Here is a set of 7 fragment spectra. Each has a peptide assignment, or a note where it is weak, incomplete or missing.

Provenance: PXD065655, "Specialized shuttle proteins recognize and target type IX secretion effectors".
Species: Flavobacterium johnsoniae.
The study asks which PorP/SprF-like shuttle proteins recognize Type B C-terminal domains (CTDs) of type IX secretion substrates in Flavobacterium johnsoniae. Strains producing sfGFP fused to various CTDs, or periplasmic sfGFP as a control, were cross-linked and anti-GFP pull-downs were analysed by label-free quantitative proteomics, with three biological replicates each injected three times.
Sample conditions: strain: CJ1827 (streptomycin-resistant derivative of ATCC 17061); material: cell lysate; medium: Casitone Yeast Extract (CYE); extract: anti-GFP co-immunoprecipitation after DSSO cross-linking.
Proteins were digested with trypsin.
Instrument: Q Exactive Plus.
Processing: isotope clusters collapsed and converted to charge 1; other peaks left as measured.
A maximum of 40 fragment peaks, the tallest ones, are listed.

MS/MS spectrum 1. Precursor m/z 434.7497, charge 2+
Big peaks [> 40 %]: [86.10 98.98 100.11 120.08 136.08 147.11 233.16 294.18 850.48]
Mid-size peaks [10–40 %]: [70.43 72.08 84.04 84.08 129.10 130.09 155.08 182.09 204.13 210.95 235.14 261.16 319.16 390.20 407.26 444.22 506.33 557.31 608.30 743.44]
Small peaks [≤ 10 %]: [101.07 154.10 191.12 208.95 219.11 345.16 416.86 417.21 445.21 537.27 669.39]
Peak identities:
ion	m/z
Imm-V	72.08
Imm-Q-NH3	84.04
Imm-K-NH3	84.08
Imm-L/I	86.10
a1	101.07
Imm-F	120.08
y1-H2O	129.10
y1-NH3	130.09
Imm-Y	136.08
y1	147.11
b2-H2O	182.09
int. IF-CO	233.16
int. IF	261.16
y2	294.18
b3-H2O	345.16
y3	407.26
b4-H2O	444.22
y4	506.33
b5-H2O	557.31
y5	669.39
Candidate: QAYVIFK
ID confidence: firm, 99%
Modified residues: none
Formula: C43H65N9O10
Matched intensity: 60%

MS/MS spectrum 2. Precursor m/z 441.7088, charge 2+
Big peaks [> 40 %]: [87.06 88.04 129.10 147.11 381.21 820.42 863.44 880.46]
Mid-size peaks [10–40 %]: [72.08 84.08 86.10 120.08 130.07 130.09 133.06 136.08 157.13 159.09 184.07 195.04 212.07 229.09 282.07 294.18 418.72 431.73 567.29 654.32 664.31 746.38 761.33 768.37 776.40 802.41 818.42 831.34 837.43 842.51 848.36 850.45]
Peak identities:
ion	m/z
Imm-K-NH3	84.08
a1	87.06
Imm-F	120.08
y1-H2O	129.10
y1-NH3	130.09
y1	147.11
Imm-W	159.09
b2-NH3	212.07
b2	229.09
y2	294.18
y3	381.21
y4	567.29
y5	654.32
y6	768.37
Candidate: NNSWSFK
ID confidence: firm, 99%
Modified residues: none
Formula: C40H55N11O12
Matched intensity: 41%

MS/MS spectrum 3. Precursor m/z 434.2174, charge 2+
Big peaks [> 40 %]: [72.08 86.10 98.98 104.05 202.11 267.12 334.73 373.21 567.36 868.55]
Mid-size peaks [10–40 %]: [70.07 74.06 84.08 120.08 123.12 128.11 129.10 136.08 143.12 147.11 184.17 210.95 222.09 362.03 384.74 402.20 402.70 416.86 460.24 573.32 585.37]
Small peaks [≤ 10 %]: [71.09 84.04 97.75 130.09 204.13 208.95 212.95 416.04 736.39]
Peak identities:
ion	m/z
Imm-P	70.07
Imm-E-H2O	84.04
Imm-K-NH3	84.08
Imm-L/I	86.10
Imm-M	104.05
y1-H2O	129.10
y1-NH3	130.09
Imm-Y	136.08
y1	147.11
a2	267.12
y3	373.21
y4	460.24
y5	573.32
y6	736.39
Candidate: MYISPEK
ID confidence: firm, 99%
Modified residues: none
Formula: C39H62N8O12S
Matched intensity: 36%

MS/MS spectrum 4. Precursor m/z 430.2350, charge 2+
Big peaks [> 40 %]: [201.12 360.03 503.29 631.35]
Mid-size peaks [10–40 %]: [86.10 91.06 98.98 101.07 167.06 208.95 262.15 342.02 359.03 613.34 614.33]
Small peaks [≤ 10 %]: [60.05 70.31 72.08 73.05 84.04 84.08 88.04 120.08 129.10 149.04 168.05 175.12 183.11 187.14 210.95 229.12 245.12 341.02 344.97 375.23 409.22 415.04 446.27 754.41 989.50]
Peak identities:
ion	m/z
Imm-S	60.05
Imm-Q-NH3	84.04
Imm-L/I	86.10
a1	88.04
Imm-Q	101.07
y1	175.12
a2	201.12
b2	229.12
y2-NH3	245.12
y2	262.15
y3	375.23
y4	446.27
y5	503.29
y6-H2O	613.34
y6-NH3	614.33
y6	631.35
Candidate: DIQGALSR
ID confidence: firm, 99%
Modified residues: none
Formula: C35H62N12O13
Matched intensity: 52%

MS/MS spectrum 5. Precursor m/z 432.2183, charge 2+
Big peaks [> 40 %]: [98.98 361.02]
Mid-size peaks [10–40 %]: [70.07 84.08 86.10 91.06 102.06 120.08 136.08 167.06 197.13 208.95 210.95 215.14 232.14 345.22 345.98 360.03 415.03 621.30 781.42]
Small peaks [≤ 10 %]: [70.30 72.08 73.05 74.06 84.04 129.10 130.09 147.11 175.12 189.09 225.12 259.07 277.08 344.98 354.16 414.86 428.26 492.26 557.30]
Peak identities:
ion	m/z
Imm-E-H2O	84.04
Imm-L/I	86.10
a1	102.06
y1	175.12
a2	215.14
b2-H2O	225.12
y2	232.14
y3	345.22
b3-H2O	354.16
y4-CH4SO	428.26
y4	492.26
y5-CH4SO	557.30
y5	621.30
Candidate: ELEM(ox)LGR
ID confidence: good, 95%
Modified residues: oxidation on M4
Formula: C35H62N10O13S
Matched intensity: 25%

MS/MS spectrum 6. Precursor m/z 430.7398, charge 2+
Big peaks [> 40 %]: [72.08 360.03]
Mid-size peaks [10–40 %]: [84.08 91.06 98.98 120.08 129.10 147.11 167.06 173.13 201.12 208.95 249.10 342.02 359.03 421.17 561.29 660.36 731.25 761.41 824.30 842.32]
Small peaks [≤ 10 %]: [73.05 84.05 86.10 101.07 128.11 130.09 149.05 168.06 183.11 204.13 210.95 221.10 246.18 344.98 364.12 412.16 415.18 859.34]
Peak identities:
ion	m/z
Imm-V	72.08
Imm-E-H2O	84.05
Imm-K-NH3	84.08
y1-H2O	129.10
y1-NH3	130.09
y1	147.11
a2	173.13
b2-H2O	183.11
b2	201.12
y2	246.18
int. VEGE	415.18
y5	561.29
y6	660.36
y7	761.41
Candidate: VTVEGEVK
ID confidence: good, 90%
Modified residues: none
Formula: C37H65N9O14
Matched intensity: 36%

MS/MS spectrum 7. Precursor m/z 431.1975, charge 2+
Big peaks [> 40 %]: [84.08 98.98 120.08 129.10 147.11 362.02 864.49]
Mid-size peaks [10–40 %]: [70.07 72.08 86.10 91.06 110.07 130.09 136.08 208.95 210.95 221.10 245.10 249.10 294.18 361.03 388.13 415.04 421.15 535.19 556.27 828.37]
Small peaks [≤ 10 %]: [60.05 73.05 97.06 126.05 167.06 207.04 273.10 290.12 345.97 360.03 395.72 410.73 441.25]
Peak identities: none made
Candidate: unassigned